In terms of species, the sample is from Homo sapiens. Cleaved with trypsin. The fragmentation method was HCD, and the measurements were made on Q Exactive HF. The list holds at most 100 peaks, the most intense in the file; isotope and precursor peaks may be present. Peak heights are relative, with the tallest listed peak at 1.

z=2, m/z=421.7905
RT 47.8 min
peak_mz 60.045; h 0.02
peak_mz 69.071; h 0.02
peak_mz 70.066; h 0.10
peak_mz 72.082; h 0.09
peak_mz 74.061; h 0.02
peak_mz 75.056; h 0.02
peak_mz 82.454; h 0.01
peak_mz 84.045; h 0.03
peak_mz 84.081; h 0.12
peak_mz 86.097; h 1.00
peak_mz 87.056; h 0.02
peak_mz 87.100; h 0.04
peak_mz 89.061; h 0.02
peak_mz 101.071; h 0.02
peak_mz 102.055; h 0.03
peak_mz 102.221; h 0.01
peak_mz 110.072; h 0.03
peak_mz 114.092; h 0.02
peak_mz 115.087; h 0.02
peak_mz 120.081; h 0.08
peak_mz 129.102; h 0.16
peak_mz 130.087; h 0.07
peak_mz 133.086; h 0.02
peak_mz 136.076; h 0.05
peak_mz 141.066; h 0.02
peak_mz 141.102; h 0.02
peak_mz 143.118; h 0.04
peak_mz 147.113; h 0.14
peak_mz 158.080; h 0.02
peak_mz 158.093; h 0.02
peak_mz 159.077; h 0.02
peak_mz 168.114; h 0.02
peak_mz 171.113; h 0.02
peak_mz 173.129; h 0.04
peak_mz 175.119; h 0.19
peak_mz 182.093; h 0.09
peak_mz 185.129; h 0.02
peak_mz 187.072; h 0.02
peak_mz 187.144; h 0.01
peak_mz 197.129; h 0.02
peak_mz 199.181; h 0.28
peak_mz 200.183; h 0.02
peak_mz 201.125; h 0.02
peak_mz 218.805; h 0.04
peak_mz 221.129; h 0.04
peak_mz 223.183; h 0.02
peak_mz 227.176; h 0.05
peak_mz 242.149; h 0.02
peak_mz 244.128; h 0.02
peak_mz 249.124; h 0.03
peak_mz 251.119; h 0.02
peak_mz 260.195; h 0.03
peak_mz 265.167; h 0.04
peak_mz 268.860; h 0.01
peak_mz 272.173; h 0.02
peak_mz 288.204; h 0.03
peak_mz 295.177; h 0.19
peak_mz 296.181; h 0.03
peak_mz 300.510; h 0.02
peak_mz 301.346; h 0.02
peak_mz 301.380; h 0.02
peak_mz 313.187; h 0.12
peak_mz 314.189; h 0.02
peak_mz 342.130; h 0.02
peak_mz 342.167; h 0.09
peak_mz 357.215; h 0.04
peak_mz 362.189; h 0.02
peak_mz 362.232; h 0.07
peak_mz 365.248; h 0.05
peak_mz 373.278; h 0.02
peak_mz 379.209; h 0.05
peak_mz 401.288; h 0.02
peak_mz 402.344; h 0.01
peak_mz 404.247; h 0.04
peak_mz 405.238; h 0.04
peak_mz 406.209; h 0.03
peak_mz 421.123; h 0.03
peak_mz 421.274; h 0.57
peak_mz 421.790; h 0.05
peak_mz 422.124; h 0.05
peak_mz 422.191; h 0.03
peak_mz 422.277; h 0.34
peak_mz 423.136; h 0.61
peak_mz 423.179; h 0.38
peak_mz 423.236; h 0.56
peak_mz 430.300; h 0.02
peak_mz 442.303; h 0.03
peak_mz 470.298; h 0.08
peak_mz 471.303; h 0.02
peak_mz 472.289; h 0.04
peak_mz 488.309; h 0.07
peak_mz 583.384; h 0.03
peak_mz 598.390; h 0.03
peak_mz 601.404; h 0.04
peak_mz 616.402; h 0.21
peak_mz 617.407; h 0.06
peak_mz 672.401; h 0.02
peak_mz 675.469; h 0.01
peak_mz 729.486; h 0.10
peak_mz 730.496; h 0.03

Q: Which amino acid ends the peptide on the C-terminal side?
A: Lysine [K].

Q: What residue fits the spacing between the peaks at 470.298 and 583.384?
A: A residue mass of 113.084, that of leucine or isoleucine (L/I), matches the observed gap of 113.086.

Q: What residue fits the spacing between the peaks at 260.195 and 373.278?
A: It works out to 113.083, which fits leucine or isoleucine (L/I) (residue mass 113.084).

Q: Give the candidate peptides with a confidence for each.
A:
* IIKDILK (98%)

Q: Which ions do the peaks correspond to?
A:
  147.113 y1
  260.195 y2
  373.278 y3
  488.309 y4
  616.402 y5
  729.486 y6
  365.248 y6^2+
  227.176 b2
  470.298 b4
  583.384 b5
  129.102 y1-H2O
  130.087 y1-NH3
  598.390 y5-H2O
  199.181 a2
  442.303 a4
  421.790 precursor^2+
  244.128 internal KD
  357.215 internal IKD
  84.081 imm K-NH3
  86.097 imm L/I
  87.100 imm L/I M+1
  200.183 a2 M+1
  471.303 b4 M+1
  617.407 y5 M+1
  730.496 y6 M+1

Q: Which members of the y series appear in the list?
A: y1, y2, y3, y4, y5 and y6.

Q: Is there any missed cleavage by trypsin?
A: It contains 1, located after K3.

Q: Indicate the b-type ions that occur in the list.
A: b2, b4 and b5.

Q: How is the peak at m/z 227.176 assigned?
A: For m/z 227.176, the assignment is b2: the first 2 residues (II), charge 1+.